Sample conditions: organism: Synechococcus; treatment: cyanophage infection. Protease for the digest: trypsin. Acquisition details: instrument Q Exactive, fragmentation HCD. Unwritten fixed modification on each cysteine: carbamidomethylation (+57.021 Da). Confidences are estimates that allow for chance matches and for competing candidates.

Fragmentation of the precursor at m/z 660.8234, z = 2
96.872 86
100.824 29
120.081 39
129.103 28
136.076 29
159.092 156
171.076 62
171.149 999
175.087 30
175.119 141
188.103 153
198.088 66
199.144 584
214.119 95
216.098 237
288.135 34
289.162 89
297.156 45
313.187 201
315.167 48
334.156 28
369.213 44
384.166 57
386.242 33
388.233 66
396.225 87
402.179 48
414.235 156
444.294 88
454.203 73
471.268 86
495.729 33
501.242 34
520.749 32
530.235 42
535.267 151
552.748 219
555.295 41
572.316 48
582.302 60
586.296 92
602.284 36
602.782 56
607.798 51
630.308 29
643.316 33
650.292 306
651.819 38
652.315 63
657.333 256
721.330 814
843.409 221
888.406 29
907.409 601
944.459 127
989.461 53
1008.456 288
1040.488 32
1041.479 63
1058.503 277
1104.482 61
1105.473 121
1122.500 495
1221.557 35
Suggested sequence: VVNTWADM[+15.9949]VNR
Confidence: high
Formula: C56H89N17O18S | Calculated monoisotopic mass: 1319.6292 Da | Cleavages seen: 10 of 10 | Measured neutral mass: 1319.632 Da
Explained peaks:
- immonium W, 159.092
- a2, 171.149
- y1, 175.119
- internal NT-CO, 188.103
- internal NT-H2O, 198.088
- b2, 199.144
- internal VN, 214.119
- internal NT, 216.098
- internal TW, 288.135
- y2, 289.162
- internal VNT-H2O, 297.156
- b3, 313.187
- internal VNT, 315.167
- internal NTW-H2O, 384.166
- a4, 386.242
- y3, 388.233
- b4-H2O, 396.225
- internal NTW, 402.179
- b4, 414.235
- y4-CH4SO, 471.268
- y8-H2O 2+, 495.729
- internal VNTW, 501.242
- y4, 535.267
- y9-H2O 2+, 552.748
- b5-H2O, 582.302
- y5-CH4SO, 586.296
- y10-H2O 2+, 602.284
- y5, 650.292
- prec-H2O 2+, 651.819
- prec-NH3 2+, 652.315
- y6-CH4SO, 657.333
- y6, 721.330
- y7-CH4SO, 843.409
- y7, 907.409
- y8-CH4SO, 944.459
- y8, 1008.456
- y9-CH4SO, 1058.503
- y9-H2O, 1104.482
- y9-NH3, 1105.473
- y9, 1122.500
- y10, 1221.557